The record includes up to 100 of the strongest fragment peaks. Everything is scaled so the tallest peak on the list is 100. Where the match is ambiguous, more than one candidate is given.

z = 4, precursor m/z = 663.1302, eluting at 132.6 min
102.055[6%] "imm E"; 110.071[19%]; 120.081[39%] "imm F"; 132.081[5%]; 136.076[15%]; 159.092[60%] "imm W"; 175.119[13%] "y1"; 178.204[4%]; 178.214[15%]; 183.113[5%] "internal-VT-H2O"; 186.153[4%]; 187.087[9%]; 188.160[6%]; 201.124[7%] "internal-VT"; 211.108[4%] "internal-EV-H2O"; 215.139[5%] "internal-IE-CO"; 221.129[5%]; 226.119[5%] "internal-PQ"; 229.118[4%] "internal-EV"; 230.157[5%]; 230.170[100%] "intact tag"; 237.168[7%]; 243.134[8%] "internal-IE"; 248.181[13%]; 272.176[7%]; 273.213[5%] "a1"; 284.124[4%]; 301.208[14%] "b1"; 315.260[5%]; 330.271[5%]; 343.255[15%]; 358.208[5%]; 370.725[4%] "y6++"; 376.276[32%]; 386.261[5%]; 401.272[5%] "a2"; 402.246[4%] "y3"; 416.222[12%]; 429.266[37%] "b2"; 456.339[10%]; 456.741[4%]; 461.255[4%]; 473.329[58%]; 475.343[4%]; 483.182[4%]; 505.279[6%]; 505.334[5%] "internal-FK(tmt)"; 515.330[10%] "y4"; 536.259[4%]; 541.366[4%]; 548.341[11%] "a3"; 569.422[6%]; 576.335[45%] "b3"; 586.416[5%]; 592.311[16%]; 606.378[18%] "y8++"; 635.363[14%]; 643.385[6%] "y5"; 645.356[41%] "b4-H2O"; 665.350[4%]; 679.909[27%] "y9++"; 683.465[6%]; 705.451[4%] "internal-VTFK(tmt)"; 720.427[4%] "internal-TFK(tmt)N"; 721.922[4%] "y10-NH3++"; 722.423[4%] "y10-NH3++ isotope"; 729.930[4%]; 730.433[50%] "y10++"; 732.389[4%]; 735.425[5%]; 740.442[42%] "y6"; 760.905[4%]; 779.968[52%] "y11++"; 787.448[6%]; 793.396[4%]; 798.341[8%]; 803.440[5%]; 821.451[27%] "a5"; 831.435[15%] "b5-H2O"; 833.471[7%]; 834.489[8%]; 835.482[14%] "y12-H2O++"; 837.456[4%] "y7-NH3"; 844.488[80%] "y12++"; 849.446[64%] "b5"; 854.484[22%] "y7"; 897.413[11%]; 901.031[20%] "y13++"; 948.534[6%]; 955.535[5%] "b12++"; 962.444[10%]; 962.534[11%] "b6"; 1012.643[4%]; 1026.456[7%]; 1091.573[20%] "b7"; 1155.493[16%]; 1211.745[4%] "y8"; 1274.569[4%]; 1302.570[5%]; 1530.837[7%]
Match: (tmt)-AQFSWIEVTFK(tmt)NPQLQVR (99%)
Calculated mass: 2648.4844 Da | Error: +2.7 ppm | Cleavages seen: 15 of 17 | Organism: Felis catus | Residues the ladder does not order: S4-W5, Q16-V17

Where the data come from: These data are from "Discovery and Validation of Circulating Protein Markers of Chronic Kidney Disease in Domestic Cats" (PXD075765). organism=Felis catus. Proteins were digested with trypsin. MS/MS acquired on Orbitrap Fusion Lumos.